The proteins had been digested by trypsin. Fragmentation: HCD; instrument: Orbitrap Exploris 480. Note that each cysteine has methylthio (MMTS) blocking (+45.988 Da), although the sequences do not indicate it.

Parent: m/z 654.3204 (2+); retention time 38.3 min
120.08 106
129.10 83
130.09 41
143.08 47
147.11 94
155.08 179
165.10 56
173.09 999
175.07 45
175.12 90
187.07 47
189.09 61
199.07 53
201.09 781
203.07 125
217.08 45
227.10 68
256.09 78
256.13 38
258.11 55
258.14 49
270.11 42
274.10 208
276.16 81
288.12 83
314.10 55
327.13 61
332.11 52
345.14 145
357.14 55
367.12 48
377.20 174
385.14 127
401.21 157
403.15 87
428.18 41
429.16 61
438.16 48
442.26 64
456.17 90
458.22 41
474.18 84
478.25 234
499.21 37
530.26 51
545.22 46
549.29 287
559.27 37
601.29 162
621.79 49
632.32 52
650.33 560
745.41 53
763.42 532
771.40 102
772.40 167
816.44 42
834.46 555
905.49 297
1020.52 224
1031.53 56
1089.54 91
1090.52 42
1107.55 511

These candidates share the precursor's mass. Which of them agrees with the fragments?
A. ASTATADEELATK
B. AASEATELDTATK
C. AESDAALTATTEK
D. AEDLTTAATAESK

C, that is, AESDAALTATTEK.

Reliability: very high, 99%
Ions assigned: y1-H2O = 129.10 | y1-NH3 = 130.09 | int. AA = 143.08 | y1 = 147.11 | a2 = 173.09 | int. SD-CO = 175.07 | int. DA = 187.07 | int. ES-CO = 189.09 | int. ES-H2O = 199.07 | b2 = 201.09 | int. SD = 203.07 | int. ES = 217.08 | int. SDA-H2O = 256.09 | int. DAA = 258.11 | y2-H2O = 258.14 | b3-H2O = 270.11 | int. SDA = 274.10 | y2 = 276.16 | b3 = 288.12 | int. ESD-H2O = 314.10 | int. ESD = 332.11 | int. SDAA = 345.14 | y3 = 377.20 | b4-H2O = 385.14 | b4 = 403.15 | b5-H2O = 456.17 | b5 = 474.18 | y4 = 478.25 | b6 = 545.22 | y5 = 549.29 | y6-H2O = 632.32 | y6 = 650.33 | y7-H2O = 745.41 | y7 = 763.42 | y8-H2O = 816.44 | y8 = 834.46 | y9 = 905.49 | y10 = 1020.52 | y11-H2O = 1089.54 | y11-NH3 = 1090.52 | y11 = 1107.55